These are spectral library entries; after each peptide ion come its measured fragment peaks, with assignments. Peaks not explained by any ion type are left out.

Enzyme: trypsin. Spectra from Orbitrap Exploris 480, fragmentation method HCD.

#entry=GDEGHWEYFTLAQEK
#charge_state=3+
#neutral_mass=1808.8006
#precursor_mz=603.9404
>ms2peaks
m/z:120.0807, rel:100, assignment:F immonium
m/z:129.1022, rel:56, assignment:y1-H2O
m/z:130.0656, rel:10, assignment:y2-NH3^2
m/z:130.0862, rel:22, assignment:y1-NH3
m/z:136.0759, rel:78, assignment:Y immonium
m/z:147.1131, rel:38, assignment:y1
m/z:159.0920, rel:16, assignment:W immonium
m/z:258.1456, rel:6, assignment:y2-H2O
m/z:276.1554, rel:10, assignment:y2
m/z:387.1867, rel:10, assignment:y3-NH3
m/z:475.2506, rel:31, assignment:y4
m/z:496.1781, rel:8, assignment:b5
m/z:588.3362, rel:21, assignment:y5
m/z:689.3848, rel:29, assignment:y6
m/z:811.2952, rel:19, assignment:b7
m/z:836.4570, rel:11, assignment:y7
m/z:974.3651, rel:16, assignment:b8
//
Confidence: 99%

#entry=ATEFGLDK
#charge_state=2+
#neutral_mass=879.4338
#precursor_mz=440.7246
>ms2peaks
m/z:120.0806, rel:100, assignment:F immonium
m/z:129.1021, rel:93, assignment:y1-H2O
m/z:130.0868, rel:14, assignment:y1-NH3
m/z:145.0974, rel:51, assignment:a2
m/z:147.1126, rel:35, assignment:y1
m/z:155.0824, rel:22, assignment:b2-H2O
m/z:173.0920, rel:34, assignment:b2
m/z:262.1398, rel:45, assignment:y2
m/z:284.1251, rel:12, assignment:b3-H2O
m/z:334.1416, rel:11, assignment:internal EFG
m/z:432.2451, rel:39, assignment:y4
m/z:579.3126, rel:67, assignment:y5
m/z:690.3463, rel:18, assignment:y6-H2O
m/z:708.3519, rel:59, assignment:y6
m/z:809.4094, rel:18, assignment:y7
//
Confidence: 99%

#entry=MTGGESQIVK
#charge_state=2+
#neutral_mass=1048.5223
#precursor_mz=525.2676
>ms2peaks
m/z:129.1022, rel:100, assignment:y1-H2O
m/z:130.0863, rel:10, assignment:y1-NH3
m/z:147.1129, rel:18, assignment:y1
m/z:205.1007, rel:31, assignment:a2
m/z:233.0955, rel:18, assignment:b2
m/z:246.1827, rel:8, assignment:y2
m/z:359.2662, rel:6, assignment:y3
m/z:574.3555, rel:11, assignment:y5
m/z:760.4194, rel:11, assignment:y7
m/z:817.4410, rel:56, assignment:y8
m/z:918.4833, rel:38, assignment:y9
//
Confidence: 99%

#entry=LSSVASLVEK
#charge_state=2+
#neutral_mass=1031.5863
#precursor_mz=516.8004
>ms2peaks
m/z:129.1022, rel:24, assignment:y1-H2O
m/z:130.0861, rel:10, assignment:y1-NH3
m/z:147.1126, rel:24, assignment:y1
m/z:159.1125, rel:32, assignment:internal SV-CO
m/z:169.0975, rel:12, assignment:internal SV-H2O
m/z:173.1286, rel:71, assignment:a2
m/z:183.1132, rel:19, assignment:b2-H2O
m/z:187.1079, rel:13, assignment:internal SV
m/z:201.1235, rel:52, assignment:b2
m/z:258.1444, rel:23, assignment:y2-H2O
m/z:270.1455, rel:33, assignment:b3-H2O
m/z:276.1549, rel:25, assignment:y2
m/z:345.1750, rel:9, assignment:internal SSVA
m/z:371.2266, rel:9, assignment:internal VASL
m/z:375.2235, rel:25, assignment:y3
m/z:407.7362, rel:6, assignment:y8-H2O^2
m/z:440.2509, rel:16, assignment:b5-H2O
m/z:458.2568, rel:9, assignment:b5
m/z:488.3064, rel:12, assignment:y4
m/z:527.2792, rel:9, assignment:b6-H2O
m/z:545.2883, rel:6, assignment:b6
m/z:575.3389, rel:34, assignment:y5
m/z:646.3765, rel:100, assignment:y6
m/z:745.4464, rel:23, assignment:y7
m/z:832.4780, rel:72, assignment:y8
m/z:901.5005, rel:8, assignment:y9-H2O
m/z:919.5072, rel:70, assignment:y9
//
Confidence: 99%